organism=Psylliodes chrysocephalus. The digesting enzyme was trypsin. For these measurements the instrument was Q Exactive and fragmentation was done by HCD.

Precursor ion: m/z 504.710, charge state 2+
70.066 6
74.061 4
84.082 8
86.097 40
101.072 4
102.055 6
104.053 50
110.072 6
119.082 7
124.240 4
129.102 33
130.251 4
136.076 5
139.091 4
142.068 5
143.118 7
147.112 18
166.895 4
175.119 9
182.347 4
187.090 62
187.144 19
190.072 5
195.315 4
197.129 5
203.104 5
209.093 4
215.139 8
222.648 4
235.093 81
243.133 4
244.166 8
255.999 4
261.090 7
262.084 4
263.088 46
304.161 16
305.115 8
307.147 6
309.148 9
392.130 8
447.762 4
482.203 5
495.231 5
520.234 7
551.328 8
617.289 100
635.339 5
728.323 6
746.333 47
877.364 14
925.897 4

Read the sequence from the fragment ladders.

The precursor is at m/z 504.710, its charge is 2+, and its neutral mass is 1007.405 Da.

y ladder as read from the C-terminus, with water plus a proton (19.018) as the base:
y1 175.119: +156.101 = R
y2 304.161: +129.042 = E
y4 520.234: +216.073 = a gap that may be D + T, or E + S (this step gives no order)
y5 617.289: +97.055 = P
y6 746.333: +129.044 = E
y7 877.364: +131.031 = M
Step from the last y ion to MH+: 131.05 = M

b ladder (N-terminus first), start = proton (1.007):
b2 263.088: +262.081 = a gap that may be D + F, or D + M(+15.99), or M + M (this step gives no order)
b3 392.130: +129.042 = E

Result: MMEP[gap 216.073]ER, incomplete where a mass is shown.

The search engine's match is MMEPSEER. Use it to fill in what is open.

Gap 216.073 -> SE (216.075)
Total: 1007.405 Da calculated, 1007.405 Da from the precursor.

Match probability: 99%
Fragment annotation:
617.289	y5
235.093	a2
104.053	imm(M)
746.333	y6
263.088	b2
304.161	y2
877.364	y7
309.148	y5^2
175.119	y1
392.130	b3
520.234	y4
261.090	int ME
728.323	y6-H2O
102.055	imm(E)
70.066	imm(P)